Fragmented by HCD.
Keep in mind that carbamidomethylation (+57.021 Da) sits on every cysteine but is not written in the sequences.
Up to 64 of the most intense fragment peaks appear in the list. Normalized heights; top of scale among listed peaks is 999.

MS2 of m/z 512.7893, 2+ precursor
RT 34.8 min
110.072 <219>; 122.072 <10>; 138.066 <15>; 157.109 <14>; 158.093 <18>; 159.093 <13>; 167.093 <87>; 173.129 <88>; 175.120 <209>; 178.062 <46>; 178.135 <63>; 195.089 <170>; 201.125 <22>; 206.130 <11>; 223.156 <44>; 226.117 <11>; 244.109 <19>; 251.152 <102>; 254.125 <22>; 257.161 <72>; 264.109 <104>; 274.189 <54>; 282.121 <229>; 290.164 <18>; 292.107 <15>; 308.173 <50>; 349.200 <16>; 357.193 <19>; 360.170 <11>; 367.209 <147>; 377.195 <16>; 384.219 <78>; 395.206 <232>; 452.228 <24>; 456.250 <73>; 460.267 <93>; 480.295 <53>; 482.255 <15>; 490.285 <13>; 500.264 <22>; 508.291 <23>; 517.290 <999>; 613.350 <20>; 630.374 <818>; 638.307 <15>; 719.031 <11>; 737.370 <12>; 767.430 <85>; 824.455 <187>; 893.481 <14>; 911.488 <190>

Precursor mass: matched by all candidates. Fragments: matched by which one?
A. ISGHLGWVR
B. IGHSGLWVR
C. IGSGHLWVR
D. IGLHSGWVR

A. The b and y ion matches total 13 for A, 9 for B, 8 for C and 7 for D.

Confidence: very strong, 99%
Interpreted peaks: {"110.072": "immonium H", "157.109": "y1-H2O", "158.093": "y1-NH3", "159.093": "immonium W", "167.093": "int GH-CO", "173.129": "a2", "175.120": "y1", "195.089": "int GH", "201.125": "b2", "223.156": "int HL-CO", "244.109": "int GW", "251.152": "int HL", "257.161": "y2-NH3", "264.109": "int SGH-H2O", "274.189": "y2", "282.121": "int SGH", "308.173": "int GHL", "357.193": "int LGW", "367.209": "a4", "377.195": "b4-H2O", "384.219": "y6++", "395.206": "b4", "456.250": "y8++", "460.267": "y3", "480.295": "a5", "500.264": "y4-NH3", "508.291": "b5", "517.290": "y4", "613.350": "y5-NH3", "630.374": "y5", "767.430": "y6", "824.455": "y7", "893.481": "y8-H2O", "911.488": "y8"}